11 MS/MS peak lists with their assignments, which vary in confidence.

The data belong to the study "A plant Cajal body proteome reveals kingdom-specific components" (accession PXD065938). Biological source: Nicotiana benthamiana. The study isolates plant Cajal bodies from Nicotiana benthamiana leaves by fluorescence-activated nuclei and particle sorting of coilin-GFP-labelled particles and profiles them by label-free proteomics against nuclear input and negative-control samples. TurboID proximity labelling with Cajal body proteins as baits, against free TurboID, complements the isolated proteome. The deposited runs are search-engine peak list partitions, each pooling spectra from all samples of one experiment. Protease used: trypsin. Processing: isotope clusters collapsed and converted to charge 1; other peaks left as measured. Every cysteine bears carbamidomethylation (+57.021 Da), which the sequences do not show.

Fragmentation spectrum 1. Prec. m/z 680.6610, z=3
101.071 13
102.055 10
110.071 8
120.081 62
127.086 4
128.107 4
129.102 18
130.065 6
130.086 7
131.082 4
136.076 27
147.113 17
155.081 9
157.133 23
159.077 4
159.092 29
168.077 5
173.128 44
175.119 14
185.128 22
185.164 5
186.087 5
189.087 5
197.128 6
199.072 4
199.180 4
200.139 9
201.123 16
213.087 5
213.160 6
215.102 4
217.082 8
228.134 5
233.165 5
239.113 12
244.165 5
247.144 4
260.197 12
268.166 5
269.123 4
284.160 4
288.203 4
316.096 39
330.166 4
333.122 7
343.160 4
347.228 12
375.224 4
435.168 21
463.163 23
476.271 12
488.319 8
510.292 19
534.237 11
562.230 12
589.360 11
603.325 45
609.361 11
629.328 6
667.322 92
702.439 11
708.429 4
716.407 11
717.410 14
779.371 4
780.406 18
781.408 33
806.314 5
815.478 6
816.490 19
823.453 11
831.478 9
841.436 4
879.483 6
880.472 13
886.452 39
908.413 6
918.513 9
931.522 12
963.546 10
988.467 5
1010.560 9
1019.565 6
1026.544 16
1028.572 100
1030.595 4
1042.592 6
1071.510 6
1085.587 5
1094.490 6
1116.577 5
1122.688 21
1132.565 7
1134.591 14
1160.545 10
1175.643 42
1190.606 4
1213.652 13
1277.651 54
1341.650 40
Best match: ASSSEESGAVDTSELLTDLK selected as M+1 [90%]
PTMs: none; Monoisotopic mass: 2037.9590 Da; Matched intensity: 12%
Fragment assignments: 147.113 y1 | 260.197 y2 | 375.224 y3 | 476.271 y4 | 589.360 y5 | 702.439 y6 | 831.478 y7 | 918.513 y8 | 1019.565 y9 | 510.292 y9++ | 1134.591 y10 | 159.077 b2 | 806.314 b9 | 129.102 y1-H2O | 130.086 y1-NH3 | 1116.577 y10-H2O | 131.082 a2 | 102.055 imm. E

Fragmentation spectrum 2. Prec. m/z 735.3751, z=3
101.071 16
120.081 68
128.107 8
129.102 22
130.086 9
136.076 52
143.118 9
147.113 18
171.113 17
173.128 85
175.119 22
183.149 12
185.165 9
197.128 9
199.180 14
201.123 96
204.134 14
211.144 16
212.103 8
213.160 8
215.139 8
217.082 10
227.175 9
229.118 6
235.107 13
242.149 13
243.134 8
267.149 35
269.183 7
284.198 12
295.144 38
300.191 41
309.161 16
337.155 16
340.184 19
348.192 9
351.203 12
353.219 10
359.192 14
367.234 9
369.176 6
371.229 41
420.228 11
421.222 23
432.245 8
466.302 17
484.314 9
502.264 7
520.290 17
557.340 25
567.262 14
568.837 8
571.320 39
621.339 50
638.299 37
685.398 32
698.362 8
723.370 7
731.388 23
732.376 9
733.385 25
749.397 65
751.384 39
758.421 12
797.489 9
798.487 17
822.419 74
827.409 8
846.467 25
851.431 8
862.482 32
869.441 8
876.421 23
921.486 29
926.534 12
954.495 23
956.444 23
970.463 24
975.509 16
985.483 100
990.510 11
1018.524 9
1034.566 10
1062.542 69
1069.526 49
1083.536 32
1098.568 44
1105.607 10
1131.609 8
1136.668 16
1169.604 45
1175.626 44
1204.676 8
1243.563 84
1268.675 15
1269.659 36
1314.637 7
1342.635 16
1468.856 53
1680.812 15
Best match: [Acetyl]-LKEYFQGYGDVLQTVVM[Oxidation]R [45%]
Fragment assignments: 175.119 y1 | 421.222 y3 | 520.290 y4 | 621.339 y5 | 749.397 y6 | 862.482 y7 | 284.198 b2 | 723.370 b5 | 851.431 b6 | 1243.563 b10 | 1342.635 b11 | 557.340 y5-CH4SO | 685.398 y6-CH4SO | 731.388 y6-H2O | 732.376 y6-NH3 | 798.487 y7-CH4SO | 128.107 a1 | 1314.637 a11 | 300.191 int. TVV | 101.071 imm. Q | 120.081 imm. F | 136.076 imm. Y

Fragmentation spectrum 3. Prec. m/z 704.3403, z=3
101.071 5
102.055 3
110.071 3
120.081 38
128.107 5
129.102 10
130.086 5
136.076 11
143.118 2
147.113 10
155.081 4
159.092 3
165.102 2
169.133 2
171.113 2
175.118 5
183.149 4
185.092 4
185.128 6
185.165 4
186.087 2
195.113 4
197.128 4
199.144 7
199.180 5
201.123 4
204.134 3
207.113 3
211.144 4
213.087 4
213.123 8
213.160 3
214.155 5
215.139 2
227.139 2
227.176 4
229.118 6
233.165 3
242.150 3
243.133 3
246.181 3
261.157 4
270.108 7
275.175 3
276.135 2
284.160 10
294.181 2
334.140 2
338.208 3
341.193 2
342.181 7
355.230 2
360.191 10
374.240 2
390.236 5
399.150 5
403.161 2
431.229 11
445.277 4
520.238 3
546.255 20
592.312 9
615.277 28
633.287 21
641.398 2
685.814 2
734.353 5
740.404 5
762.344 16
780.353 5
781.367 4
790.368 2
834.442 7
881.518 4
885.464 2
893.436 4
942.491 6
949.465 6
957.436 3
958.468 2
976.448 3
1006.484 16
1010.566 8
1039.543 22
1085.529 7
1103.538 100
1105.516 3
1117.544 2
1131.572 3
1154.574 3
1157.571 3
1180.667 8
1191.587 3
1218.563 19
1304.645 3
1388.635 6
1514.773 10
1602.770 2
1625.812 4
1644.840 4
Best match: [Delta:H(2)C(2)]-VSFADSFIDPGDEIM[Oxidation]AQVK [90%]
PTMs: an acetaldehyde adduct on the N-terminus and oxidation on M15; Monoisotopic mass: 2109.9929 Da; Precursor mass error: +2.9 ppm; Matched intensity: 70%
Fragment assignments: 147.113 y1 | 246.181 y2 | 374.240 y3 | 445.277 y4 | 592.312 y5 | 834.442 y7 | 949.465 y8 | 1006.484 y9 | 1103.538 y10 | 1218.563 y11 | 213.123 b2 | 360.191 b3 | 431.229 b4 | 546.255 b5 | 633.287 b6 | 780.353 b7 | 893.436 b8 | 1105.516 b10 | 129.102 y1-H2O | 130.086 y1-NH3 | 641.398 y6-CH4SO | 885.464 y8-CH4SO | 942.491 y9-CH4SO | 1039.543 y10-CH4SO | 1085.529 y10-H2O | 1154.574 y11-CH4SO | 195.113 b2-H2O | 342.181 b3-H2O | 615.277 b6-H2O | 762.344 b7-H2O | 185.128 a2 | 155.081 int. PG | 185.092 int. DP-CO | 201.123 int. ID-CO | 213.087 int. DP | 215.139 int. EI-CO | 229.118 int. ID | 233.165 int. FI-CO | 243.133 int. EI | 261.157 int. FI | 270.108 int. DPG | 334.140 int. FAD | 399.150 int. PGDE | 101.071 imm. Q | 102.055 imm. E | 120.081 imm. F

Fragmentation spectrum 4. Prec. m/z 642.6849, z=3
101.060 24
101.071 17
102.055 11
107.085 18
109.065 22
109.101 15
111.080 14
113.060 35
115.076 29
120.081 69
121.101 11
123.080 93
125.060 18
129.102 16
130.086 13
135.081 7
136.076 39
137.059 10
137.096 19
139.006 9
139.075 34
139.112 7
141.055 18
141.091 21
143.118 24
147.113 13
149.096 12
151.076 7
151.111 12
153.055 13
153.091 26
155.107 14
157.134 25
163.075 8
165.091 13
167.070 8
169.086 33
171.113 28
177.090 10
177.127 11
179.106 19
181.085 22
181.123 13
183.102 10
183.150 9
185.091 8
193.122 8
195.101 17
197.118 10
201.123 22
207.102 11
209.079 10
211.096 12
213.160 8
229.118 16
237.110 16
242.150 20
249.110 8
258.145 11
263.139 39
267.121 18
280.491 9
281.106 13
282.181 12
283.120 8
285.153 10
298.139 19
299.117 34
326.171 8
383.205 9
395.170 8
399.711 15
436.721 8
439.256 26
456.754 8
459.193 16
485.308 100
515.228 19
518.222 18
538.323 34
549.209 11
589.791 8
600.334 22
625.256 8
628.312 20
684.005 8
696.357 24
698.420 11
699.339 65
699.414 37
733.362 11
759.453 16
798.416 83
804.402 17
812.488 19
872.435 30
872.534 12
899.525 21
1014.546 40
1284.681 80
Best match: CPSAVLAVLDSLVDPLQK selected as M+1 [99%]
PTMs: only the fixed ones; Monoisotopic mass: 1924.0339 Da; Matched intensity: 20%
Fragment assignments: 147.113 y1 | 485.308 y4 | 600.334 y5 | 812.488 y7 | 899.525 y8 | 1014.546 y9 | 515.228 b5 | 628.312 b6 | 798.416 b8 | 129.102 y1-H2O | 130.086 y1-NH3 | 258.145 y2-NH3 | 326.171 int. DPL | 101.071 imm. Q

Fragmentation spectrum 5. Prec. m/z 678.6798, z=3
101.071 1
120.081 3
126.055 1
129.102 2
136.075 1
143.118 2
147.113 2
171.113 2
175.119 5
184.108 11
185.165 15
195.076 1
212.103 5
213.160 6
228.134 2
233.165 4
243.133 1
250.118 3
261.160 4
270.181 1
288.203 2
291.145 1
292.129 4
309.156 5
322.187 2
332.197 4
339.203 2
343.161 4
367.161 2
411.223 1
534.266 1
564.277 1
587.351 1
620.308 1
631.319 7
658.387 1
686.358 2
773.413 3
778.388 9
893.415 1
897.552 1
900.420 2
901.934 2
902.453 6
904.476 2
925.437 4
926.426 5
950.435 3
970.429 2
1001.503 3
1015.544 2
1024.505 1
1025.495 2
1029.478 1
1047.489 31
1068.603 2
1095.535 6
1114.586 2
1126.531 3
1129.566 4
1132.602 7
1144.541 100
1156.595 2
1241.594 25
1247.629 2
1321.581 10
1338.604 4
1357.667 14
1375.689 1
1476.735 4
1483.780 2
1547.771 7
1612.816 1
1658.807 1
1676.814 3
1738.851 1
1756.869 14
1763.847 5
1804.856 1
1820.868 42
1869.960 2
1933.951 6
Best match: VLGSEATQDPTKLEM[Oxidation]EIR selected as M+1 [99%]
PTMs: oxidation on M15; Monoisotopic mass: 2032.0147 Da; Matched intensity: 32%
Fragment assignments: 175.119 y1 | 288.203 y2 | 564.277 y4 | 1132.602 y9 | 1247.629 y10 | 1375.689 y11 | 1476.735 y12 | 1547.771 y13 | 1676.814 y14 | 1763.847 y15 | 1820.868 y16 | 1933.951 y17 | 213.160 b2 | 270.181 b3 | 1068.603 y9-CH4SO | 1114.586 y9-H2O | 1357.667 y11-H2O | 1483.780 y13-CH4SO | 1612.816 y14-CH4SO | 1658.807 y14-H2O | 1756.869 y16-CH4SO | 901.934 y16-H2O++ | 1869.960 y17-CH4SO | 339.203 b4-H2O | 185.165 a2 | 101.071 imm. Q

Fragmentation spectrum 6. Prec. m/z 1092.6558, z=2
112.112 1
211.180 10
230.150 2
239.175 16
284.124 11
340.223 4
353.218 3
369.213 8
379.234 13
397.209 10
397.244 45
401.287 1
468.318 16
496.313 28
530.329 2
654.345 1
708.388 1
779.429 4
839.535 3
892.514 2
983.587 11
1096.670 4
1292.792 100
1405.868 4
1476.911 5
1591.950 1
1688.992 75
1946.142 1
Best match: [Delta:H(2)C(2)]-IVTGVPDAIPVIGSPLVELLR [90%]
PTMs: an acetaldehyde adduct on the N-terminus; Monoisotopic mass: 2183.2929 Da; Precursor mass error: +1.9 ppm; Matched intensity: 96%
Fragment assignments: 401.287 y3 | 530.329 y4 | 839.535 y7 | 983.587 y9 | 1096.670 y10 | 1292.792 y12 | 1405.868 y13 | 1476.911 y14 | 1591.950 y15 | 1688.992 y16 | 1946.142 y19 | 239.175 b2 | 340.223 b3 | 397.244 b4 | 496.313 b5 | 708.388 b7 | 779.429 b8 | 892.514 b9 | 379.234 b4-H2O | 112.112 a1 | 211.180 a2 | 468.318 a5 | 284.124 int. PDA | 397.209 int. PDAI

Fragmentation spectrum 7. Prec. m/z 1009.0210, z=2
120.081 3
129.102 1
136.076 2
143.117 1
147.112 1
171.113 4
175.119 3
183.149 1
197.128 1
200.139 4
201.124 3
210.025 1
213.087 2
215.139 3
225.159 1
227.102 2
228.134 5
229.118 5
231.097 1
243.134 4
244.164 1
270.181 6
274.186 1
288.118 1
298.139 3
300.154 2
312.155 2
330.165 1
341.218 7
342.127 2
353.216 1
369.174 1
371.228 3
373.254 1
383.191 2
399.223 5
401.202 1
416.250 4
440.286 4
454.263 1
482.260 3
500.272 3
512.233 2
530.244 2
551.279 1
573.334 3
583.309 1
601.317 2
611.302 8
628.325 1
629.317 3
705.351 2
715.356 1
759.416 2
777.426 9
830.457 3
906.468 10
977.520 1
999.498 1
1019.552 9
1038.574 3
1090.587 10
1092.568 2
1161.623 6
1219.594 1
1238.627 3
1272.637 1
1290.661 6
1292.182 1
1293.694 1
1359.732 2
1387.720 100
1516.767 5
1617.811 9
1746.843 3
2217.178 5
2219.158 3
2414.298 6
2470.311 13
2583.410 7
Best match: GLVETEPEAALEGFAEVVR selected as M+1 [99%]
PTMs: none; Monoisotopic mass: 2015.0211 Da; Matched intensity: 70%
Fragment assignments: 175.119 y1 | 274.186 y2 | 373.254 y3 | 573.334 y5 | 777.426 y7 | 906.468 y8 | 1019.552 y9 | 1090.587 y10 | 1161.623 y11 | 1290.661 y12 | 1387.720 y13 | 1516.767 y14 | 1617.811 y15 | 1746.843 y16 | 171.113 b2 | 270.181 b3 | 399.223 b4 | 500.272 b5 | 629.317 b6 | 759.416 y7-H2O | 482.260 b5-H2O | 611.302 b6-H2O | 143.117 a2 | 371.228 a4 | 601.317 a6 | 201.124 int. VE-CO | 213.087 int. ET-H2O | 215.139 int. LE-CO | 227.102 int. EP | 229.118 int. VE | 231.097 int. ET | 243.134 int. LE | 298.139 int. PEA | 300.154 int. LEG | 312.155 int. VET-H2O | 330.165 int. VET | 369.174 int. PEAA | 120.081 imm. F

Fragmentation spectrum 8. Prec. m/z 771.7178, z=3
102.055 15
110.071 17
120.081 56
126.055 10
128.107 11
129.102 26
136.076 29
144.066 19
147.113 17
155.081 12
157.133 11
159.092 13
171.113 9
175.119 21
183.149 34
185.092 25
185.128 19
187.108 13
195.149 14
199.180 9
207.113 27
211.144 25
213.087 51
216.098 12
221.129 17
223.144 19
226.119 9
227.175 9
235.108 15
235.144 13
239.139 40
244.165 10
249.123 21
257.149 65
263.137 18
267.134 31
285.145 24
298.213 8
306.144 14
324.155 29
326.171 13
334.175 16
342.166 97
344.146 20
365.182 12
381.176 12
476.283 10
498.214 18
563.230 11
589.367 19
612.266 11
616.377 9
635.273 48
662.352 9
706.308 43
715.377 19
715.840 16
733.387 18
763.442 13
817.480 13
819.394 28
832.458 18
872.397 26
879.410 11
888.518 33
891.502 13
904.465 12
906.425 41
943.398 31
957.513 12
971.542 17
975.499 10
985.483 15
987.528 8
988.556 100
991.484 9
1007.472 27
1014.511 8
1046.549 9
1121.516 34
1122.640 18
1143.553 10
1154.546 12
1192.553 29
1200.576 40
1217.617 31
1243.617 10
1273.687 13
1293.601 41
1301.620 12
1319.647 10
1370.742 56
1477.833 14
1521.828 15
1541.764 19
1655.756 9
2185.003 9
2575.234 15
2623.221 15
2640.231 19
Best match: MP[Oxidation]GNFPGPEPPSTPGAFASGLLR [15%] / M[Oxidation]PGNFPGPEPPSTPGAFASGLLR [15%]
Positional isomers that this scan does not fully resolve.
Fragment assignments for the first candidate: 175.119 y1 | 616.377 y6 | 763.442 y7 | 891.502 y9 | 988.556 y10 | 1273.687 y13 | 1370.742 y14 | 563.230 b5 | 943.398 b9 | 102.055 imm. E | 120.081 imm. F

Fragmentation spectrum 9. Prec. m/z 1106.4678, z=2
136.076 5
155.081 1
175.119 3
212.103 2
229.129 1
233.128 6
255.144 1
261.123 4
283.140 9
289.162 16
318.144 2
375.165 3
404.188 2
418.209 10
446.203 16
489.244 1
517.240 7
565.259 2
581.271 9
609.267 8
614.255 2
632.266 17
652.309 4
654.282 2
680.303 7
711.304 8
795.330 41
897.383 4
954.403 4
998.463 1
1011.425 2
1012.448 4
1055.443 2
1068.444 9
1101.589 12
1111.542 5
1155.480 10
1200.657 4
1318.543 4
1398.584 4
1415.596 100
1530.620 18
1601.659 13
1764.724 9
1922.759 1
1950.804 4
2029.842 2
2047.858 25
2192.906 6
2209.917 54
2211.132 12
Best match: YPGGAYGDPYSAGGWGSYDNR selected as M+2 [99%]
PTMs: none; Monoisotopic mass: 2208.9137 Da; Matched intensity: 39%
Fragment assignments: 175.119 y1 | 289.162 y2 | 404.188 y3 | 654.282 y5 | 711.304 y6 | 897.383 y7 | 954.403 y8 | 1011.425 y9 | 1601.659 y15 | 1764.724 y16 | 261.123 b2 | 318.144 b3 | 375.165 b4 | 446.203 b5 | 609.267 b6 | 2029.842 y20-NH3 | 233.128 a2 | 418.209 a5 | 581.271 a6 | 2209.917 precursor | 212.103 int. PGG | 283.140 int. PGGA | 136.076 imm. Y

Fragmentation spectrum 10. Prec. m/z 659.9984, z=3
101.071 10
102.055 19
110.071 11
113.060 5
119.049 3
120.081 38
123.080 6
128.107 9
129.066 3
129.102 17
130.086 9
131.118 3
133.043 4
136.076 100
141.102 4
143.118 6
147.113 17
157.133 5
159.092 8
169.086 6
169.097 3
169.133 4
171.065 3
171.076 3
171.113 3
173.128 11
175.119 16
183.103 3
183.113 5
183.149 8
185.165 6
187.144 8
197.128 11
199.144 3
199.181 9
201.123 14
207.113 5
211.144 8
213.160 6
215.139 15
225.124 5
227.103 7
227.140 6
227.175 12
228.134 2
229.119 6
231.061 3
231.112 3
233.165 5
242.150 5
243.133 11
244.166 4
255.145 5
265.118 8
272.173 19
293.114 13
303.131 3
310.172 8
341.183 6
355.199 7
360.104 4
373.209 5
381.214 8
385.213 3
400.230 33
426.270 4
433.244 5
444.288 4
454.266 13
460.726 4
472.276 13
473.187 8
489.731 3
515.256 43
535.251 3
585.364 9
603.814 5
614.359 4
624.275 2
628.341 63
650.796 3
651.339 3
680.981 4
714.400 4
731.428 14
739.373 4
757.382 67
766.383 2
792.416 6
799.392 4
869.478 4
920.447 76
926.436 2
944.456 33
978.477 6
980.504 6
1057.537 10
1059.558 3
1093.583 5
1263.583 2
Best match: TGITVLEDDIYEIDQPR selected as M+1 [95%]
PTMs: none; Monoisotopic mass: 1975.9739 Da; Matched intensity: 66%
Fragment assignments: 175.119 y1 | 272.173 y2 | 400.230 y3 | 515.256 y4 | 628.341 y5 | 757.382 y6 | 920.447 y7 | 460.726 y7++ | 1263.583 y10 | 373.209 b4 | 472.276 b5 | 585.364 b6 | 714.400 b7 | 944.456 b9 | 1057.537 b10 | 255.145 y2-NH3 | 739.373 y6-H2O | 355.199 b4-H2O | 454.266 b5-H2O | 244.166 a3 | 143.118 int. GI-CO | 171.113 int. GI | 173.128 int. TV-CO | 183.113 int. TV-H2O | 185.165 int. VL-CO | 187.144 int. IT-CO | 197.128 int. IT-H2O | 201.123 int. TV | 213.160 int. VL | 215.139 int. IT | 225.124 int. LE-H2O | 229.119 int. DI | 231.061 int. DD | 243.133 int. LE | 265.118 int. YE-CO | 293.114 int. YE | 360.104 int. EDD | 473.187 int. LEDD | 101.071 imm. Q | 102.055 imm. E | 136.076 imm. Y

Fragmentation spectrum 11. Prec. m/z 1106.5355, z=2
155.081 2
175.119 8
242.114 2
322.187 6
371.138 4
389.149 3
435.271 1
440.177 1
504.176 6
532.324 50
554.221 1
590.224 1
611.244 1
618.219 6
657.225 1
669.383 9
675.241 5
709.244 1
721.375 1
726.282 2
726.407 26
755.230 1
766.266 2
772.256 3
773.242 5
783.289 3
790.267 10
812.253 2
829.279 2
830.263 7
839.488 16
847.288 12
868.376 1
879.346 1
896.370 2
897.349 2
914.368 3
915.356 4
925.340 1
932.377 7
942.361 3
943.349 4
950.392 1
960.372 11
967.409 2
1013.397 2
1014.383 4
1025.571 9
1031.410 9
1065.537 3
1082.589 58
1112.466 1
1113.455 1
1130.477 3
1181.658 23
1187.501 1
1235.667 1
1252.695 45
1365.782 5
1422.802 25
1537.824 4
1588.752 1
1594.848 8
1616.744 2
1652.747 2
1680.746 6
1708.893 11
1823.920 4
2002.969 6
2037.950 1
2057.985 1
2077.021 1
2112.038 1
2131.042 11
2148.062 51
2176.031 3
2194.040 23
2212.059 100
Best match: unassigned